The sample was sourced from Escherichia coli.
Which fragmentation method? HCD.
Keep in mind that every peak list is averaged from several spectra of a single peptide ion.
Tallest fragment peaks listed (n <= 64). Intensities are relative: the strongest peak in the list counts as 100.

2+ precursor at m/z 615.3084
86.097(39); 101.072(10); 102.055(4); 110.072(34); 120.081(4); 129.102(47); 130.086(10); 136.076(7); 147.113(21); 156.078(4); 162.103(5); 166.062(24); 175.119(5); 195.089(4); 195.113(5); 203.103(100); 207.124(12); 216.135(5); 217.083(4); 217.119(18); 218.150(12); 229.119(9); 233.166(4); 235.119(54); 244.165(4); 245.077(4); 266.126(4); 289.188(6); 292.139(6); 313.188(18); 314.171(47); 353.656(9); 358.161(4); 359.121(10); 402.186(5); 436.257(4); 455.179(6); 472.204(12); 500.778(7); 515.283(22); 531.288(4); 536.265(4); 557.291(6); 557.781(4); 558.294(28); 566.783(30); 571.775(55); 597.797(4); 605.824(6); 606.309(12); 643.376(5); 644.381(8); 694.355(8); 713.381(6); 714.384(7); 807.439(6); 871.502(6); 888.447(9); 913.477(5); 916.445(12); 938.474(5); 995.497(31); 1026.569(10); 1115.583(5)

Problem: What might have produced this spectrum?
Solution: PHGMLYNQAAK, probability 0.99

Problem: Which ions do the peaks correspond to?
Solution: 235.119 (b2), 129.102 (y1-18), 86.097 (imm. L/I), 110.072 (imm. H), 995.497 (y9), 566.783 (y10^2), 147.113 (y1), 606.309 (precursor-18^2), 207.124 (a2), 218.150 (y2), 130.086 (y1-17), 101.072 (imm. Q), 694.355 (y6), 136.076 (imm. Y), 289.188 (y3), 292.139 (b3), 807.439 (y7), 938.474 (y8), 531.288 (y5), 536.265 (b5)

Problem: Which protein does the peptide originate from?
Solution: 5-oxoprolinase subunit A (pxpA, P75746), residues 105 to 115.

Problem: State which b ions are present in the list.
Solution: b2, b3 and b5.

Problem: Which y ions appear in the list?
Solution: y1, y2, y3, y5, y6, y7, y8, y9 and y10.

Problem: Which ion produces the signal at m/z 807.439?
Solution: You are looking at y7 at m/z 807.439, which corresponds to the last 7 residues (LYNQAAK), charge 1+.